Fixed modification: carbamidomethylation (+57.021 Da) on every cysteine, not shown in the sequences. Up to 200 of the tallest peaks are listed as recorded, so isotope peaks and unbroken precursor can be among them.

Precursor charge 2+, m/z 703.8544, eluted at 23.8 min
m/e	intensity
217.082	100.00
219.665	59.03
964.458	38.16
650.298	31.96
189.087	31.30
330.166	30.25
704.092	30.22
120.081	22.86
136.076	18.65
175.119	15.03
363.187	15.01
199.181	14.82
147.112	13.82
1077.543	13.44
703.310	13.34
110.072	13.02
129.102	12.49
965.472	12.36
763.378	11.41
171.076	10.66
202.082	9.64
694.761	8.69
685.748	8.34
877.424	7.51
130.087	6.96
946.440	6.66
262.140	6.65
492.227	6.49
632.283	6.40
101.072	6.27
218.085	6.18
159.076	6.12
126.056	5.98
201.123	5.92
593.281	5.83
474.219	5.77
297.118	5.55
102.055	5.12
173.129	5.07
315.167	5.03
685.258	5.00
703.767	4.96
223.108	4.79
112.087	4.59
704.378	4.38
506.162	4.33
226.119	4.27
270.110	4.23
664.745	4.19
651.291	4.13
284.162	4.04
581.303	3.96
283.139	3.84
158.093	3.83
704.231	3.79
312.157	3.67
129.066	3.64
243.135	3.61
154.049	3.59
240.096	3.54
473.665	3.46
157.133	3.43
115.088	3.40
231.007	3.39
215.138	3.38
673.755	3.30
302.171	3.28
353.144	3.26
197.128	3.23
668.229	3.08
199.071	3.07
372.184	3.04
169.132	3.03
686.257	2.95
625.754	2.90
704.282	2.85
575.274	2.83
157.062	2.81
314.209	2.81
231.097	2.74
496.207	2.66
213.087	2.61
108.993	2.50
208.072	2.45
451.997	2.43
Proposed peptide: SELISNIGTETDK (prob. 99%)
Mods: none; Calculated monoisotopic mass: 1405.6937 Da; Error: +0.4 ppm; Protein: Karyopherin beta (PF3D7_0524000, Q8I3M5); Taxon: Plasmodium falciparum; Precursor neutral mass: 1405.694 Da
Assigned peaks:
102.055 E immonium
129.102 y(1)-H2O
130.087 y(1)-NH3
147.112 y(1)
159.076 GT internal
173.129 IS-CO internal
189.087 a(2)
199.071 b(2)-H2O
201.123 IS internal
202.082 SN internal
213.087 TE-H2O internal
215.138 EL-CO internal
217.082 b(2)
218.085 b(2) isotope
231.097 TE internal
243.135 EL internal
262.140 y(2)
302.171 a(3)
312.157 b(3)-H2O
314.209 LIS internal
315.167 ISN internal
330.166 b(3)
363.187 y(3)
474.219 y(4)-H2O
492.227 y(4)
593.281 y(5)
632.283 y(6)-H2O
650.298 y(6)
763.378 y(7)
877.424 y(8)
946.440 y(9)-H2O
964.458 y(9)
1077.543 y(10)

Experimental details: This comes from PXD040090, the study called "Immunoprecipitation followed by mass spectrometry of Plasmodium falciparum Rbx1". organism=Plasmodium falciparum 3D7. The sample: treatment: Myc-Trap immunoprecipitation; extract: anti-Myc immunoprecipitate eluate. Enzymatic digestion was performed using trypsin. Spectra were acquired by HCD fragmentation; the instrument was Q Exactive HF.